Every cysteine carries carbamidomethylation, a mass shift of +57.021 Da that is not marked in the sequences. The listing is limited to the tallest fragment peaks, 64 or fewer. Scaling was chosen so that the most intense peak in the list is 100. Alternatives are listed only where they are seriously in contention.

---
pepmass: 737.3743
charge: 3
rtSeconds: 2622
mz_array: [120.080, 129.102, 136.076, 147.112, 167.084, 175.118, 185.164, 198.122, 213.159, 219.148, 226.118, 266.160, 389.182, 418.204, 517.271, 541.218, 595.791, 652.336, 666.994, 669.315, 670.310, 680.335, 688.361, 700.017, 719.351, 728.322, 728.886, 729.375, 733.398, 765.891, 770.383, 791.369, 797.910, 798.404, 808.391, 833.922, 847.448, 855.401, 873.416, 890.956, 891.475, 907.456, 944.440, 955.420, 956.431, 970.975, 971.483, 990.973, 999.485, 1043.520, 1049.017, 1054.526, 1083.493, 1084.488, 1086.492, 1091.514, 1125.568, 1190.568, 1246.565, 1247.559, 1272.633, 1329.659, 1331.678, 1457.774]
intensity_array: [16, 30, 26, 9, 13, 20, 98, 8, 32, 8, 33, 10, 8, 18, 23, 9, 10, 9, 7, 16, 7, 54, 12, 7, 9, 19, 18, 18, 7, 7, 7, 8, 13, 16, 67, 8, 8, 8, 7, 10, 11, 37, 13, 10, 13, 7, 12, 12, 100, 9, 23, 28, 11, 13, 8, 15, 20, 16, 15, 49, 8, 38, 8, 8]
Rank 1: IVGCSVHKGFAFVQYVNER
How sure: 0.99
Modified residues: only the fixed ones; Elemental formula: C100H152N28O27S; Calculated mass: 2209.1102 Da; Precursor error: -4.1 ppm; Backbone bonds with an ion: 17 of 18; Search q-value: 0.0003; Neutral mass: 2209.101 Da; Stretches of unproven order: N17-E18
Fragment ions: 120.080: immonium F, 136.076: immonium Y, 175.118: y1, 185.164: a2, 213.159: b2, 266.160: int(HK), 418.204: y3, 517.271: y4, 652.336: b12 2+, 680.335: y5, 729.375: y12 2+, 765.891: b14 2+, 791.369: y6-NH3, 797.910: y13 2+, 808.391: y6, 847.448: y14 2+, 890.956: y15 2+, 907.456: y7, 970.975: y16 2+, 971.483: y16 2+ M+1, 990.973: y17-NH3 2+, 999.485: y17 2+, 1049.017: y18 2+, 1054.526: y8, 1125.568: y9, 1272.633: y10, 1329.659: y11

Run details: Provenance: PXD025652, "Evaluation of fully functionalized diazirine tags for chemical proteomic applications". The biological source of the sample is Homo sapiens. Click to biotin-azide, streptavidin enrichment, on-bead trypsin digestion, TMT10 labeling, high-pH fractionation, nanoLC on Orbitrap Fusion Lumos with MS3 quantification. Protease used: trypsin. Spectra from Orbitrap Fusion Lumos, fragmentation method HCD.